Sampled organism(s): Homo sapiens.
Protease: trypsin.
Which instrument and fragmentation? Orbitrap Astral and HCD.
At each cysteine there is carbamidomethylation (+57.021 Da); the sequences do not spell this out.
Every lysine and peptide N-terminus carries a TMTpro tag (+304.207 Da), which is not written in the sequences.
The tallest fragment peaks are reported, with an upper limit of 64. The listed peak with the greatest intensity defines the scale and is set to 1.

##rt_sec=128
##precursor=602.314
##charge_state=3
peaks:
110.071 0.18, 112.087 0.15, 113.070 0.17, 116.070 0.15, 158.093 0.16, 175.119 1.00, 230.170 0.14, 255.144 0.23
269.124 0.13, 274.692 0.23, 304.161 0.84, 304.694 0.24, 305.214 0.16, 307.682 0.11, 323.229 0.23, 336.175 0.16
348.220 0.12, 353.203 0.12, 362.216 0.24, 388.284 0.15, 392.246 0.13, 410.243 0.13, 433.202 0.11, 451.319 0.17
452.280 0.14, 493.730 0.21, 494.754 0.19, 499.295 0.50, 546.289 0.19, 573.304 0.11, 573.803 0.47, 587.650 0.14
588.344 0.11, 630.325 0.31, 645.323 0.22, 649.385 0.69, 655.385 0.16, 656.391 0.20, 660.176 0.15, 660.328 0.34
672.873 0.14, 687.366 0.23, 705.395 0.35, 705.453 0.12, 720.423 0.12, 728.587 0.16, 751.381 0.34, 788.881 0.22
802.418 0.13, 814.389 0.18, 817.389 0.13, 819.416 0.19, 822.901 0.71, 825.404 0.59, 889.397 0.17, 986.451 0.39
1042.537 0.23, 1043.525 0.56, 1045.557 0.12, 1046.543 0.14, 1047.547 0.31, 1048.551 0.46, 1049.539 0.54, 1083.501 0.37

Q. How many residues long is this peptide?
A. A total of 13 residues.

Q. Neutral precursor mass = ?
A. 1803.920 Da, which is the difference m/z − 1.00728 multiplied by 3.

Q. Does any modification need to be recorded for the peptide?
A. No, there is none to report.

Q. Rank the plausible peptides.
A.
#1 FRNPPGGDNLEER (very high, 99%)

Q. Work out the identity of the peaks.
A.
112.087 immonium R-NH3
158.093 y1-NH3
175.119 y1
304.161 y2
304.694 b2++
305.214 tag ion
353.203 b3-NH3++
410.243 b4++
433.202 y3
452.280 b1
493.730 y9++
546.289 y4
573.304 b8++
630.325 b9++
660.328 y5
705.395 b3-NH3
751.381 b11++
889.397 y8
986.451 y9
1083.501 y10

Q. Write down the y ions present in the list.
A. y1, y2, y3, y4, y5, y8, y9 and y10.

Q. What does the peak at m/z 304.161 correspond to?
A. m/z 304.161: y2, the last 2 residues (ER), charge 1+.

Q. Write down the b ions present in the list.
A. b1, b2, b4, b8, b9 and b11.